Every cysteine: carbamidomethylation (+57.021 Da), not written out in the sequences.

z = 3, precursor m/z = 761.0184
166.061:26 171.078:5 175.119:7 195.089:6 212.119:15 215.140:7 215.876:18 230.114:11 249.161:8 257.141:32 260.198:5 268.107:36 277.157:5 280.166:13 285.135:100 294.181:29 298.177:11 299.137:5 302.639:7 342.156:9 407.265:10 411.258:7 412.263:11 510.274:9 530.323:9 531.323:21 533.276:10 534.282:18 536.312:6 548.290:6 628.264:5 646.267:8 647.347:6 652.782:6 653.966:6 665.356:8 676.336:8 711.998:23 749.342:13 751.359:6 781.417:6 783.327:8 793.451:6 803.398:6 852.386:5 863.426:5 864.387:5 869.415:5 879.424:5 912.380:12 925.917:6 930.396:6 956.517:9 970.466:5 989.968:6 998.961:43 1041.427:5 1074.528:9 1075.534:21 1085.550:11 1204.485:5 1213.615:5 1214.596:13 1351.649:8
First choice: FHGSDEKEHEEYKEELFK
How sure: 0.99
Modified residues: none
Formula: C102H145N25O35
Mass error: -0.1 ppm
Intensity explained: 51%
Source protein: Glutathione S transferase (EmuJ_000685900, A0A068Y7Y4)
Protein positions: 108-125
Species: Echinococcus multilocularis
Measured neutral mass: 2280.033 Da
Order not fixed by the main ion series: S4-D5, E6-E8, F17-K18
Ions assigned:
int. HG	195.089
a2	257.141
y2-17	277.157
b2	285.135
y2	294.181
b3	342.156
y3	407.265
y8-18^2+	534.282
y4	536.312
y5-18	647.347
y5	665.356
y10^2+	676.336
y17^3+	711.998
b7-18	783.327
y6	793.451
y13^2+	869.415
b8-18	912.380
b8	930.396
y7	956.517
y15^2+	970.466
y16-18^2+	989.968
y16^2+	998.961
y8	1085.550
y9	1214.596
y10	1351.649

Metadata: The sample comes from Echinococcus multilocularis. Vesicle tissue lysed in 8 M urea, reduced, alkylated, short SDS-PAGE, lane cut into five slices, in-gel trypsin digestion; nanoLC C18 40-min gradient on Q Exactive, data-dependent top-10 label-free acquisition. The digestion used trypsin. Note that fragmentation was by HCD.